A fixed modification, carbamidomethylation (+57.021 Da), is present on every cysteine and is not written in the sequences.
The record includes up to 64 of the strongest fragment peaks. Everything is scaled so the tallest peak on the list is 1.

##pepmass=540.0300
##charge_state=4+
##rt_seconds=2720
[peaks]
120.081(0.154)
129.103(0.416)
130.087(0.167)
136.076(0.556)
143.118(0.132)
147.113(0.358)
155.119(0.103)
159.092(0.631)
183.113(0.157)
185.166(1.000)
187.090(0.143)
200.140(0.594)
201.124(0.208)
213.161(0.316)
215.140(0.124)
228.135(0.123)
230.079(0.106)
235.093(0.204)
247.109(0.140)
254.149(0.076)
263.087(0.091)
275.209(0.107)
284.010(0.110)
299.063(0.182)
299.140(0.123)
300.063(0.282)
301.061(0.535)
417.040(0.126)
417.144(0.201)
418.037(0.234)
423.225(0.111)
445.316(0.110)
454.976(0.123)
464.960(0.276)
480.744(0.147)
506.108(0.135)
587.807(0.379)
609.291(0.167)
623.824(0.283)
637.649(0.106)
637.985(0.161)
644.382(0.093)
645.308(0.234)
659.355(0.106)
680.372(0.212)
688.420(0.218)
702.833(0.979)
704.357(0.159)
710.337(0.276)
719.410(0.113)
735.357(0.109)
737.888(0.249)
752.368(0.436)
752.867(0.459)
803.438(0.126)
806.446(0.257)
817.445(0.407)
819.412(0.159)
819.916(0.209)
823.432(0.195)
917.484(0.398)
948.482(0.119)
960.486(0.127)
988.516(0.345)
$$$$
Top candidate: (ac)-ADRRIVDDWANDGWGLKK
Estimated probability: 0.99
Other candidates: none
Bond coverage: 11 of 17
Protein match: Calnexin (CANX, P27824)
Neutral mass: 2156.091 Da
Order not shown by the fragments: A1-I5, G13-W14, G15-L16
Matched peaks:
| m/z | ion |
|---|---|
| 702.833 | y12(2+) |
| 159.092 | W immonium |
| 752.867 | y13(2+) iso1 |
| 752.368 | y13(2+) |
| 129.103 | y1-H2O |
| 917.484 | y8 |
| 587.807 | y10(2+) |
| 147.113 | y1 |
| 988.516 | y9 |
| 645.308 | y11(2+) |
| 688.420 | y6 |
| 417.144 | DDW internal |
| 130.087 | y1-NH3 |
| 803.438 | y7 |
| 445.316 | y4 |
| 275.209 | y2 |

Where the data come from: The sample under study is from Homo sapiens. Precursors were fragmented using HCD.